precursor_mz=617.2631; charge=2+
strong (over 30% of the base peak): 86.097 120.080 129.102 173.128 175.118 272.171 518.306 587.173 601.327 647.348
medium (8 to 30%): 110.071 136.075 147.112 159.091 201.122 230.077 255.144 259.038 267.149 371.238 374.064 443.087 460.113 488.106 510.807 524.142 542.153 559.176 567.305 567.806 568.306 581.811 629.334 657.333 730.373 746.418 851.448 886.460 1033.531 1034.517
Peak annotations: immonium F (120.080), y(1) (175.118), internal DN (230.077), y(2)-NH3 (255.144), b(2) (259.038), y(2) (272.171), y(3) (371.238), b(3) (374.064), a(4) (460.113), b(4) (488.106), y(4) (518.306), a(5) (559.176), b(5) (587.173), y(5)-H2O (629.334), y(5) (647.348), y(6) (746.418)
Candidate peptides:
1. C(+39.99)DDNVEFVPR, 0.75
Precursor neutral mass: 1232.512 Da

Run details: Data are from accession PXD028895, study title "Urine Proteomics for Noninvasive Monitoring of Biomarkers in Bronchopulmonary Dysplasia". Species: Homo sapiens. Sample details: material: urine; time: within 72 hours of birth; extract: MStern Blotting tryptic digest. The digest was prepared with trypsin. Precursors were fragmented using HCD; instrument: Q Exactive.